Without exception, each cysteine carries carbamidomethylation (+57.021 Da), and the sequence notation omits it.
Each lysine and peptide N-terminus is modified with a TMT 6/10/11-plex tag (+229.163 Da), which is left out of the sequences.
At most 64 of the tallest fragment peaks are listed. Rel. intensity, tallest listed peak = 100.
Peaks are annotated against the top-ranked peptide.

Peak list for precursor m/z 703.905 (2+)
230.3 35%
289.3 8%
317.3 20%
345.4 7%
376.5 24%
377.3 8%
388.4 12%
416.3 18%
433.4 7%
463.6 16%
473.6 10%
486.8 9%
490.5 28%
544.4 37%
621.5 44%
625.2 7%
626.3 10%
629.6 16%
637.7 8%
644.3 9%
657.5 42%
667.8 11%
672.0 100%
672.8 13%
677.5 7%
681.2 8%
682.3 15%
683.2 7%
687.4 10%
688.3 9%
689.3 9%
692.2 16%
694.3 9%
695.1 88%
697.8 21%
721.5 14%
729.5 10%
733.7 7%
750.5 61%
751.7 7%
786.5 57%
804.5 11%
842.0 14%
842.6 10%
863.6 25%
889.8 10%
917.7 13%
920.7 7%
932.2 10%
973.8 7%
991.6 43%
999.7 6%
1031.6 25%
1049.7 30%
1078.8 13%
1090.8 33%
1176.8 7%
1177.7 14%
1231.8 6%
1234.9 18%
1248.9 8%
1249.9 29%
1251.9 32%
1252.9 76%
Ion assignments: y1+ +K (376.5), y2+ +N (490.5), y3+ +M (621.5), y4+ +E (750.5), y5+ +I (863.6), y6+ +Q (991.6), y7+ +V (1090.8), b1+ +S (317.3), b2+ +V (416.3), b3+ +Q (544.4), b4+ +I (657.5), b5+ +E (786.5), b6+ +M (917.7), b7+ +N (1031.6), a1+ (289.3), a2+ (388.4), precursor-H2O++ (695.1), y1+ isotope (377.3), y4+ isotope (751.7)
First choice: SVQIEMNK, probability 0.99
Modifications: only the fixed ones; Molecular formula: C55[13C]8H109N13[15N]2O18S; Intensity explained: 46%; Order taken from the database: none

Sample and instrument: Species: Mus musculus. The sample: strain: Diversity Outbred; material: heart; mixed in run: 10 mice of ages 6, 12 and 18 months, both sexes. Proteins were digested with trypsin. Run on Orbitrap Fusion, fragmented with CID. The fragment scans are low resolution (about ±0.5 m/z).